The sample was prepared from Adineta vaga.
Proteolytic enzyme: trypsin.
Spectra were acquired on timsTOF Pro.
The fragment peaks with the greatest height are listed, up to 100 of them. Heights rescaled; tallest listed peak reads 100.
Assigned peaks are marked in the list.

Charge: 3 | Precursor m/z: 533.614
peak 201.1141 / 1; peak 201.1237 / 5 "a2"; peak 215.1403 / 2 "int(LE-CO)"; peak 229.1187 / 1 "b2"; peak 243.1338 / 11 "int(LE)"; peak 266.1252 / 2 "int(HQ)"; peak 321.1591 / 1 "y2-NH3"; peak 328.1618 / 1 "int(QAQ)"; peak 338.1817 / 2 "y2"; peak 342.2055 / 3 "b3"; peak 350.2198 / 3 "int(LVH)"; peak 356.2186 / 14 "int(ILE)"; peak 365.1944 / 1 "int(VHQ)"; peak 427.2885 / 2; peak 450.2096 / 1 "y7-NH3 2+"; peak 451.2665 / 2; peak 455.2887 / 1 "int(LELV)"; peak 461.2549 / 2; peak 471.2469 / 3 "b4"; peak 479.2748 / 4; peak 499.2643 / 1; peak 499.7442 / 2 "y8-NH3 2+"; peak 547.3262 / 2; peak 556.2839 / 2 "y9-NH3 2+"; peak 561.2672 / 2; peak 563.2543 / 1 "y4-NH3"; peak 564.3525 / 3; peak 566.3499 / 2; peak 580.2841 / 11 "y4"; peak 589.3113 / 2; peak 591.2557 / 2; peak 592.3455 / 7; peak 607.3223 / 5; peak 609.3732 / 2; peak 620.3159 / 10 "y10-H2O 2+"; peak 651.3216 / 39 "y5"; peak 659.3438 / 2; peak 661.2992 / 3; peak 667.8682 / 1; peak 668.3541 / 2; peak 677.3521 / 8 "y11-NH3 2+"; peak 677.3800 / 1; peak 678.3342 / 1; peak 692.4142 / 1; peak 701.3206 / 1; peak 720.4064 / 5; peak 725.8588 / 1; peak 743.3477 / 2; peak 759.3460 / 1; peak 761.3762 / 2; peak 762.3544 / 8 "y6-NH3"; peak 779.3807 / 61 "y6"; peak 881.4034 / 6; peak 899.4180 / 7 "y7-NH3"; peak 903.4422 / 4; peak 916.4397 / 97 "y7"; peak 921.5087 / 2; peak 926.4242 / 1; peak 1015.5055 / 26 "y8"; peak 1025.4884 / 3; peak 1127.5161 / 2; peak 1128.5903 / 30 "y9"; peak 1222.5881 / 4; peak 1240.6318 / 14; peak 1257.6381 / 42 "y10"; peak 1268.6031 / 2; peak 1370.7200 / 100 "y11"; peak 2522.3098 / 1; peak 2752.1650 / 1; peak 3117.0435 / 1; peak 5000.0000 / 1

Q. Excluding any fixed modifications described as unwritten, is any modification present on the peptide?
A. The answer is no.

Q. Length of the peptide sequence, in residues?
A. A total of 13 residues.

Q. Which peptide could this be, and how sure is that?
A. DILELVHQAQNYR, probability 99%

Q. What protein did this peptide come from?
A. Ribosomal protein eL8/eL30/eS12/Gadd45 domain-containing protein (BJG266_LOCUS42, A0A813YWD1, Adineta steineri), residues 22 to 34.

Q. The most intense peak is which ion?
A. The annotation at m/z 1370.7200 is y11, which stands for the last 11 residues (LELVHQAQNYR), charge 1+.

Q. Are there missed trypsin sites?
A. None.

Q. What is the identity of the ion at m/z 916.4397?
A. Assignment for m/z 916.4397: y7, i.e. the last 7 residues (HQAQNYR), charge 1+.